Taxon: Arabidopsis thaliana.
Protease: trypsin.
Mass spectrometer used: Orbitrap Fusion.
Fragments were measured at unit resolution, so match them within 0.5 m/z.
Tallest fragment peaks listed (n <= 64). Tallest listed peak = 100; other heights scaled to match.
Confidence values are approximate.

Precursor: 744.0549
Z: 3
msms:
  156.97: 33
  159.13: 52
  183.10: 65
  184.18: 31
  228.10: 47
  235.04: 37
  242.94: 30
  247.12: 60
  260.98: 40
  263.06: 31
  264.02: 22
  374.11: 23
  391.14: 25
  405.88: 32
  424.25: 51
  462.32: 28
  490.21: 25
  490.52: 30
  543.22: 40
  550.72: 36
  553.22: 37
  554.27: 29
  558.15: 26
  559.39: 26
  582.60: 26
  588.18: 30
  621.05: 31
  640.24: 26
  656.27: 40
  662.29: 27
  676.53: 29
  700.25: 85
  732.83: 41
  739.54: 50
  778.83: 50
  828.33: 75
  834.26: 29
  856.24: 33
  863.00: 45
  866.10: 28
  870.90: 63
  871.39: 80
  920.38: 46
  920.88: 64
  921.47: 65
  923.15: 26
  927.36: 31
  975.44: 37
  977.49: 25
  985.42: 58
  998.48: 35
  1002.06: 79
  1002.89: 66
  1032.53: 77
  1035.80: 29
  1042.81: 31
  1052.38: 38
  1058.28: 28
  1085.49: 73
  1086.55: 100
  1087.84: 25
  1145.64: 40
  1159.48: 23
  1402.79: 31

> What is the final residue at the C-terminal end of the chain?
Lysine (K)

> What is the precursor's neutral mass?
2229.143 Da. Working: subtract the proton mass 1.00728 from the m/z, then multiply by 3.

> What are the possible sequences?
KVYVGQGQDGISAVKFEYNK
Confidence: 99%
Other contenders: none close

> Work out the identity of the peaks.
228.10 b2, 260.98 y2, 374.11 b3-17, 391.14 b3, 424.25 y3, 462.32 a4, 490.21 b4, 553.22 y4, 700.25 y5, 778.83 y14^2+, 828.33 y6, 871.39 y16^2+, 920.88 y17^2+, 927.36 y7, 975.44 b9, 985.42 b18^2+, 998.48 y8, 1002.06 y18^2+, 1032.53 b10, 1042.81 b19^2+, 1085.49 y9, 1145.64 b11, 1402.79 b14